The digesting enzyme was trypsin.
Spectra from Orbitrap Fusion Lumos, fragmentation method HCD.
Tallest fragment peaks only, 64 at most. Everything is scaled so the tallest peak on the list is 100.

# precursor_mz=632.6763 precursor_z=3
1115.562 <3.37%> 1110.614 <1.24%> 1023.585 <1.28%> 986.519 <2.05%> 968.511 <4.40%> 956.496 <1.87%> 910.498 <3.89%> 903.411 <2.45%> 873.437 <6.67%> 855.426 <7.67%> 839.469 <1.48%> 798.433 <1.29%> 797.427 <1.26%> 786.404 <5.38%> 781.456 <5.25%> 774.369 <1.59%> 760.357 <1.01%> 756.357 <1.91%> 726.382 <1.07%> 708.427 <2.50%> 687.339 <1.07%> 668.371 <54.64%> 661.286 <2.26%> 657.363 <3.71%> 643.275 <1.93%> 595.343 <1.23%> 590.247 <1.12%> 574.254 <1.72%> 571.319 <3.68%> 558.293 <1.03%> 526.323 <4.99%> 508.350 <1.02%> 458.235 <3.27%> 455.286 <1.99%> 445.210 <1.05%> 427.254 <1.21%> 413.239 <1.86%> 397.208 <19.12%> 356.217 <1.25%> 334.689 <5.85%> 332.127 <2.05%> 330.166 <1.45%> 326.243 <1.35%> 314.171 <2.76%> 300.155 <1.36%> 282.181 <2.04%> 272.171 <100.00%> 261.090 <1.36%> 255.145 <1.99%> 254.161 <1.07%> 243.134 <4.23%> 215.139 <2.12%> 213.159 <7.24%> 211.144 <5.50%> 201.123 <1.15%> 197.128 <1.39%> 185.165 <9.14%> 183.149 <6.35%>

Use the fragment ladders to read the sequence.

Charge 3+ and m/z 632.6763 put the neutral mass of the precursor at 1895.007 Da.

y series from the C-terminal end, starting value H2O + H+ (19.018):
y2 272.171: +253.153 = a gap that could be P + R
y(n) 458.235: +186.064 = a gap that could be W, or A + D, or E + G
y(n) 571.319: +113.084 = L/I
y(n) 668.371: +97.052 = P
y(n) 781.456: +113.085 = L/I
y(n) 910.498: +129.042 = E
y(n) 1023.585: +113.087 = L/I
y(n) 1110.614: +87.029 = S
Remainder from the last y ion to MH+: 785.40 = residues left unassigned

Reading from the N-terminal end, the b series starts at a proton (1.007):
b2 213.159: +212.152 = a gap that could be L/I + V
b3 326.243: +113.084 = L/I
b4 455.286: +129.043 = E
b5 526.323: +71.037 = A
b6 657.363: +131.040 = M
b7 786.404: +129.041 = E
b8 873.437: +87.033 = S
b9 986.519: +113.082 = L/I
b10 1115.562: +129.043 = E

The steps fix [gap 212.152]LEAMESLELPL[gap 186.064][gap 253.153], where a mass stands for residues that they leave open. Read L as L or I.

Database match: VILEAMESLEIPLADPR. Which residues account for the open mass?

212.152 Da is VI, whose residues add up to 212.152.
186.064 Da is AD, whose residues add up to 186.064.
253.153 Da is PR, whose residues add up to 253.154.
Peptide mass: 1895.007 Da (calculated).

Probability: 0.99
Peak identities: y2 at 272.171, y6 at 668.371, int PLAD at 397.208, a2 at 185.165, b8-18 at 855.426, b2 at 213.159, b8 at 873.437, int IP-28 at 183.149, y6^2+ at 334.689, int IP at 211.144, b7 at 786.404, y7 at 781.456, b5 at 526.323, b9-18 at 968.511, int LE at 243.134, y8 at 910.498, b6 at 657.363, y5 at 571.319, b10 at 1115.562, y4 at 458.235, int LEA at 314.171, int LE-28 at 215.139, b9 at 986.519, int EAM at 332.127, int PLA at 282.181, b4 at 455.286, y2-17 at 255.145, int ESL at 330.166, int LAD at 300.155, int ME at 261.090, b3 at 326.243, y9 at 1023.585, int ILE at 356.217, y10 at 1110.614, int ILEA at 427.254, int SL at 201.123, y2-18 at 254.161, int LEAM at 445.210